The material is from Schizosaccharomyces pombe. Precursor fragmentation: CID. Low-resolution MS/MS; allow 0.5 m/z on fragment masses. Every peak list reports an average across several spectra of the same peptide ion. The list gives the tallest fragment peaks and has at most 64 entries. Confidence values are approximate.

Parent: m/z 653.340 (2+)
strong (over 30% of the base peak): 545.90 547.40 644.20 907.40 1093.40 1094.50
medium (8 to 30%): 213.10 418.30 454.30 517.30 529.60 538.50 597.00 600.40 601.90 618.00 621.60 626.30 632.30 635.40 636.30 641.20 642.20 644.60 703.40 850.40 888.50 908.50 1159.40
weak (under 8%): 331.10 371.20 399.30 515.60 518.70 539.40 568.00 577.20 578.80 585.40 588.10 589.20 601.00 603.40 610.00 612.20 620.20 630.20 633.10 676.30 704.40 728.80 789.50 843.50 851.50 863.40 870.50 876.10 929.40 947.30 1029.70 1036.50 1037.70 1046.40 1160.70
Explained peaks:
1093.40 y11
907.40 y9
547.40 y11++
1094.50 y11 isotope
644.20 precursor-H2O++
597.00 y12++
703.40 y7
632.30 y6
517.30 y5
908.50 y9 isotope
418.30 y4
850.40 y8
1159.40 b12
454.30 y9++
213.10 b2
888.50 b9
1036.50 y10
399.30 b4
331.10 y3
704.40 y7 isotope
870.50 b9-H2O
371.20 a4
1046.40 b11
518.70 y10++
1037.70 y10 isotope
851.50 y8 isotope
Top hit: IVGEGM[+15.9949]ADVSAIK, 0.99
PTMs: oxidation on M6
Bonds covered: 12 of 12
Source protein: GDT1-like protein C17G8.08c (SPAC17G8.08c, Q10320)
Order not shown by the fragments: none